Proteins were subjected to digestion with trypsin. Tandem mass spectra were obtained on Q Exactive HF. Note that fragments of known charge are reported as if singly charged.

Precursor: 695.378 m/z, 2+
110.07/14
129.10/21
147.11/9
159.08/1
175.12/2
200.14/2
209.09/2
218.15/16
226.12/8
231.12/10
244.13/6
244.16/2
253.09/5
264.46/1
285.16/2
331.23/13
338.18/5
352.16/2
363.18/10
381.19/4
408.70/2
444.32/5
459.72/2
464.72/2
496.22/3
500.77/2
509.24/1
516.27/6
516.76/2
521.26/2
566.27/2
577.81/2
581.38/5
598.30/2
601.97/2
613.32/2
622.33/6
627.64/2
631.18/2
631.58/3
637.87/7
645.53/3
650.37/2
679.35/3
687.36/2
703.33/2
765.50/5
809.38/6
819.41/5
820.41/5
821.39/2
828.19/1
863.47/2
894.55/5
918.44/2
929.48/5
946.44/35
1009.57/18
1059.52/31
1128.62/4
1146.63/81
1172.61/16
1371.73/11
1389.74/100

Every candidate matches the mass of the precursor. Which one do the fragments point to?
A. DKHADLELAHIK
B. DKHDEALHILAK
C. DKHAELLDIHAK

Option B. b and y ions that find a matching peak: 9 for A, 18 for B and 9 for C.

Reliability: high, 99%
Peaks accounted for: imm(H) 110.07 | y1-H2O 129.10 | y1 147.11 | y2-H2O 200.14 | y2 218.15 | b2-H2O 226.12 | b2 244.13 | int(HD) 253.09 | y3 331.23 | b3-H2O 363.18 | b3 381.19 | y4 444.32 | b8-H2O²⁺ 464.72 | b4 496.22 | b9-H2O²⁺ 521.26 | b10-H2O²⁺ 577.81 | y5 581.38 | b11-H2O²⁺ 613.32 | b11²⁺ 622.33 | y11²⁺ 637.87 | y7 765.50 | b7 809.38 | y8 894.55 | a8 918.44 | b8 946.44 | y9 1009.57 | b9 1059.52 | y10-H2O 1128.62 | y10 1146.63 | b10 1172.61